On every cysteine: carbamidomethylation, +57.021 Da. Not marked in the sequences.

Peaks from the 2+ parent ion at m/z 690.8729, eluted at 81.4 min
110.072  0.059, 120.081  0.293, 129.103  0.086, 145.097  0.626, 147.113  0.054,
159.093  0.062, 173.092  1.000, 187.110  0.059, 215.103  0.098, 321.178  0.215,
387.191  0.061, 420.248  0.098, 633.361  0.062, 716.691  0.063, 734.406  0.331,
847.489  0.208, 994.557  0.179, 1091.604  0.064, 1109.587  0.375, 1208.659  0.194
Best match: TAVN[+0.9840]FLTNVVSSK
Probability correct: 99%
PTMs: deamidation on N4; Intensity explained: 94%; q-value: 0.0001; Measured neutral mass: 1379.731 Da; Order taken from the database: T1-A2, N8-V9
Ion assignments:
120.081	imm(F)
129.103	y1-H2O
145.097	a2
147.113	y1
173.092	b2
187.110	internal-VS
215.103	internal-VN[+0.9840]
321.178	y3
387.191	b4
420.248	y4
633.361	y6
734.406	y7
847.489	y8
994.557	y9
1109.587	y10
1208.659	y11

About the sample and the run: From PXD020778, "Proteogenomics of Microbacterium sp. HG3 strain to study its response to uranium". Sample source (organism): Microbacterium sp. Sample details: strain: HG3. The peptides come from proteins digested with trypsin. Source instrument: Q Exactive HF.